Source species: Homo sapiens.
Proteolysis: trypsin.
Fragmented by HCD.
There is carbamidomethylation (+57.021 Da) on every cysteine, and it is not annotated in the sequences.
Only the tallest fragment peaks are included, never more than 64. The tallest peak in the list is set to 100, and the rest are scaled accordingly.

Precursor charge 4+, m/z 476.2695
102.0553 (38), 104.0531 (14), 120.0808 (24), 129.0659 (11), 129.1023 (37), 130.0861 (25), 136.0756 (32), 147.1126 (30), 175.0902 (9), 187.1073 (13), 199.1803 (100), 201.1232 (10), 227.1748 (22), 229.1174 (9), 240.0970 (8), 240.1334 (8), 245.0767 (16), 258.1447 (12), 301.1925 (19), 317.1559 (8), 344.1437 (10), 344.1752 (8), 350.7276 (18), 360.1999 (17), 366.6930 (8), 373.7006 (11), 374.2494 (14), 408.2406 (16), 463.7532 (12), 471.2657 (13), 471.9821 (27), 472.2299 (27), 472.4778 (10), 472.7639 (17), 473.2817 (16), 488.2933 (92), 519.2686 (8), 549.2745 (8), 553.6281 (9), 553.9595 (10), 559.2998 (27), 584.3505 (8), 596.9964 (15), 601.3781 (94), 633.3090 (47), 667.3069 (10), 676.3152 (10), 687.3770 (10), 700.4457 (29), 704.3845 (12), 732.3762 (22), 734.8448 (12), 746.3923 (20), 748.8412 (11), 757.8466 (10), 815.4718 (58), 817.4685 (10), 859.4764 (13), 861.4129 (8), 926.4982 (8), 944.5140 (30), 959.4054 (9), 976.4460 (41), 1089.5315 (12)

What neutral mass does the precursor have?
That works out to 1901.049 Da: (m/z − 1.00728) × 4.

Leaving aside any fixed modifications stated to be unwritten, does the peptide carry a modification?
No modifications to list.

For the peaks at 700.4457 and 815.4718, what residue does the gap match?
The step is 115.0261; aspartate (D) has residue mass 115.0269 and matches it.

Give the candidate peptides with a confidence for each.
1) LLFRNTNVEDVLNARK (secure, 99%)

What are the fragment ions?
147.1126 [y1], 488.2933 [y4], 601.3781 [y5], 301.1925 [y5^2], 700.4457 [y6], 350.7276 [y6^2], 815.4718 [y7], 408.2406 [y7^2], 944.5140 [y8], 472.7639 [y8^2], 559.2998 [y14^3], 596.9964 [y15^3], 227.1748 [b2], 859.4764 [b7], 129.1023 [y1-18], 130.0861 [y1-17], 471.2657 [y4-17], 584.3505 [y5-17], 926.4982 [y8-18], 463.7532 [y8-18^2], 199.1803 [a2], 201.1232 [VE-28 internal], 229.1174 [VE internal], 245.0767 [ED internal], 344.1437 [VED internal], 519.2686 [FRNT internal], 102.0553 [immonium E], 120.0808 [immonium F]

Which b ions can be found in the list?
b2 and b7.

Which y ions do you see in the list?
y1, y4, y5, y6, y7, y8, y14 and y15.

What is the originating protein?
Coiled-coil domain-containing protein 43 (CCDC43, Q96MW1), residues 163 to 178.

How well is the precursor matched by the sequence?
m/z calculated: 476.2693. Resulting error: +0.3 ppm.